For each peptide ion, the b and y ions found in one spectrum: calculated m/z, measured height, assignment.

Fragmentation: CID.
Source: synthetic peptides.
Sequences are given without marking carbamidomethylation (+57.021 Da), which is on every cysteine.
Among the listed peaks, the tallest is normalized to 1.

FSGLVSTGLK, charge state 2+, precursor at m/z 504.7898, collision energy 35
147.1128=0.010 (y1)
235.1077=0.320 (b2)
260.1969=0.020 (y2)
292.1292=0.110 (b3)
317.2183=0.070 (y3)
359.2289=0.040 (y7++)
387.7396=0.020 (y8++)
405.2133=0.290 (b4)
418.2660=0.080 (y4)
591.3137=0.020 (b6)
604.3665=0.950 (y6)
692.3614=0.010 (b7)
717.4505=0.110 (y7)
774.4720=1.000 (y8)
861.5040=0.170 (y9)
862.4669=0.100 (b9)

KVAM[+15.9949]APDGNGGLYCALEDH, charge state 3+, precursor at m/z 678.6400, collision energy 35
228.1707=0.031 (b2)
257.1188=0.031 (y4++)
271.1037=0.078 (y2)
299.2078=0.031 (b3)
372.6527=0.125 (y6++)
400.1463=0.484 (y3)
446.2432=0.109 (b4)
450.7158=0.047 (b9++)
454.1844=0.609 (y7++)
479.2266=0.078 (b10++)
507.7373=0.172 (b11++)
510.7264=0.156 (y8++)
513.2303=0.359 (y4)
517.2803=0.156 (b5)
539.2371=0.109 (y9++)
564.2793=0.844 (b12++)
567.7479=0.141 (y10++)
584.2675=0.391 (y5)
614.3331=0.391 (b6)
624.7693=0.203 (y11++)
645.8110=0.750 (b13++)
653.2800=0.125 (y12++)
710.7935=0.031 (y13++)
725.8263=0.297 (b14++)
729.3600=0.094 (b7)
744.2981=0.719 (y6)
759.3199=0.141 (y14++)
761.3448=0.297 (b15++)
786.3815=0.172 (b8)
794.8384=0.078 (y15++)
817.8869=0.531 (b16++)
868.3561=0.078 (y16++)
882.4082=0.172 (b17++)
900.4244=0.094 (b9)
903.8747=0.203 (y17++)
907.3615=0.969 (y7)
939.9217=1.000 (b18++)
953.4089=0.438 (y18++)
957.4459=0.062 (b10)
1014.4673=0.141 (b11)
1020.4455=0.078 (y8)
1077.4669=0.047 (y9)
1127.5514=0.234 (b12)
1134.4884=0.016 (y10)
1290.6147=0.031 (b13)

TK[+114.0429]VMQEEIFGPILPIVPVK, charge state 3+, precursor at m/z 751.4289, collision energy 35
246.1812=0.010 (y2)
287.6545=0.020 (b4++)
326.7232=0.020 (y6++)
343.2340=0.320 (y3)
344.1928=0.090 (b2)
383.2653=0.030 (y7++)
416.2051=0.020 (b6++)
439.8073=0.020 (y8++)
442.3024=0.090 (y4)
443.2613=0.060 (b3)
480.7264=0.040 (b7++)
488.3337=0.640 (y9++)
516.8444=0.150 (y10++)
537.2684=0.100 (b8++)
555.3865=0.040 (y5)
574.3018=0.060 (b4)
590.3787=0.120 (y11++)
610.8026=0.140 (b9++)
639.3134=0.490 (b10++)
646.9207=0.110 (y12++)
652.4392=1.000 (y6)
687.8397=0.090 (b11++)
702.3604=0.120 (b5)
711.4420=0.100 (y13++)
765.5233=0.220 (y7)
775.9633=0.020 (y14++)
800.9238=0.600 (b13++)
831.4029=0.090 (b6)
839.9926=0.050 (y15++)
849.4502=0.070 (b14++)
878.6074=0.070 (y8)
905.5128=0.070 (y16++)
905.9922=0.100 (b15++)
955.0470=0.230 (y17++)
960.4455=0.130 (b7)
975.6601=0.510 (y9)
1004.0528=0.030 (b17++)
1032.6815=0.300 (y10)
1053.5870=0.080 (b18++)
1073.5295=0.210 (b8)
1179.7500=0.080 (y11)
1220.5980=0.120 (b9)
1277.6195=0.180 (b10)
1374.6722=0.020 (b11)
1600.8403=0.030 (b13)

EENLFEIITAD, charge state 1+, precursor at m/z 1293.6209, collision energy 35
532.2977=0.013 (y5)
633.2878=0.013 (b5)
661.3403=0.026 (y6)
762.3304=0.053 (b6)
875.4146=0.211 (b7)
988.4986=0.526 (b8)
1089.5463=0.355 (b9)
1160.5834=1.000 (b10)

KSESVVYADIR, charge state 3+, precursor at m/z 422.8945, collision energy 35
175.1190=0.030 (y1)
237.6372=0.070 (y4++)
266.1423=0.020 (b5++)
288.2030=0.100 (y2)
315.6765=0.390 (b6++)
319.1689=1.000 (y5++)
345.1768=0.010 (b3)
368.7030=0.210 (y6++)
397.2082=0.320 (b7++)
403.2299=0.310 (y3)
432.2089=0.040 (b4)
432.7267=0.170 (b8++)
474.2671=0.470 (y4)
490.2402=0.070 (b9++)
531.2773=0.650 (b5)
546.7822=0.020 (b10++)
569.7906=0.060 (y10++)
630.3457=0.670 (b6)
637.3304=0.730 (y5)
736.3988=0.040 (y6)
793.4091=0.070 (b7)

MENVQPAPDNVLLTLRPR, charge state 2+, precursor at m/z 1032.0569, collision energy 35
375.1333=0.100 (b3)
428.2728=0.030 (y3)
474.2017=0.090 (b4)
541.3569=0.190 (y4)
602.2603=0.080 (b5)
642.4045=0.060 (y5)
647.3855=0.050 (y11++)
682.9041=0.010 (y12++)
699.3130=0.030 (b6)
731.4304=0.250 (y13++)
755.4886=0.060 (y6)
770.3502=0.100 (b7)
795.4597=0.030 (y14++)
844.9940=0.080 (y15++)
867.4029=0.040 (b8)
868.5727=0.080 (y7)
896.4747=0.030 (b16++)
902.0154=0.670 (y16++)
945.0011=0.030 (b17++)
966.5367=0.070 (y17++)
967.6411=0.970 (y8)
982.4299=0.130 (b9)
1081.6841=1.000 (y9)
1096.4728=0.020 (b10)
1195.5413=0.020 (b11)
1196.7109=0.020 (y10)
1293.7638=0.110 (y11)
1364.8009=0.020 (y12)
1421.7094=0.020 (b13)
1461.8536=0.170 (y13)
1589.9122=0.010 (y14)
1688.9806=0.010 (y15)
1791.9421=0.080 (b16)
1803.0236=0.010 (y16)
1888.9950=0.020 (b17)

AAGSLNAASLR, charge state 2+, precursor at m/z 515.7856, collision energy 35
175.1190=0.090 (y1)
200.1030=0.050 (b3)
259.1583=0.030 (y5++)
287.1350=0.160 (b4)
288.2030=0.140 (y2)
372.7218=0.050 (y7++)
375.2350=0.650 (y3)
400.2191=0.280 (b5)
416.2378=0.020 (y8++)
444.7485=0.670 (y9++)
446.2722=0.570 (y4)
480.2671=0.180 (y10++)
585.2991=0.150 (b7)
631.3522=1.000 (y6)
656.3362=0.190 (b8)
743.3682=0.040 (b9)
744.4363=0.500 (y7)
831.4683=0.140 (y8)
856.4523=0.070 (b10)
888.4897=0.480 (y9)